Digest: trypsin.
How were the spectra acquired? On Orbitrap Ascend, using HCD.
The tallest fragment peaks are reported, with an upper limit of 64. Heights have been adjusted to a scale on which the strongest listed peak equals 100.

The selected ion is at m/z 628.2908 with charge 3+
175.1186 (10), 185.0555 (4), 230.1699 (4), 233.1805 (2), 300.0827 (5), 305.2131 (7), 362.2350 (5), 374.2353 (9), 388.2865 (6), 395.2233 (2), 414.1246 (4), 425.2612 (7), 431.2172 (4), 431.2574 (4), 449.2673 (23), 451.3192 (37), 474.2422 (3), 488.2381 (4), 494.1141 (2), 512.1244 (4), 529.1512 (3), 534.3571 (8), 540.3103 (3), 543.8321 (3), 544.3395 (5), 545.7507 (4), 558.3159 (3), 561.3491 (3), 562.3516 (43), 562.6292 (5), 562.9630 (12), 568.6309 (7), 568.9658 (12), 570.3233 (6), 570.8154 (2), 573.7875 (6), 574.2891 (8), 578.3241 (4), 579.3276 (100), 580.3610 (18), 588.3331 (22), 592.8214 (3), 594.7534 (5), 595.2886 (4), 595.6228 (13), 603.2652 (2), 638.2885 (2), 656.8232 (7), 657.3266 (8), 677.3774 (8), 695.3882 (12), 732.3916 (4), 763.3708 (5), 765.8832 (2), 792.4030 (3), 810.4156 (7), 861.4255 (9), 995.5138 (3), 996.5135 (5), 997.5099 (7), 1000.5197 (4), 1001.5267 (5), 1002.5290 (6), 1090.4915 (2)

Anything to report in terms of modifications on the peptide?
Yes, the peptide has a TMTpro tag on the N-terminus, phosphorylation on S5 and a TMTpro tag on K11.

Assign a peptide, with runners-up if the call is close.
- (+304.21)-GSLDS(+79.97)DNDDEK(+304.21) | 0.99

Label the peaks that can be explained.
305.2131: tag ion; 362.2350: b1; 431.2574: b2-H2O; 449.2673: b2; 451.3192: y1; 534.3571: a3; 544.3395: b3-H2O; 562.3516: b3; 580.3610: y2; 677.3774: b4; 695.3882: y3; 792.4030: y4-H2O; 810.4156: y4; 861.4255: b6-H3PO4; 1090.4915: b8-H3PO4

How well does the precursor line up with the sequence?
The calculated m/z comes out at 628.2903, for an error of +0.8 ppm.

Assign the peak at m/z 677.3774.
The ion at m/z 677.3774 is b4, corresponding to the first 4 residues (GSLD), charge 1+.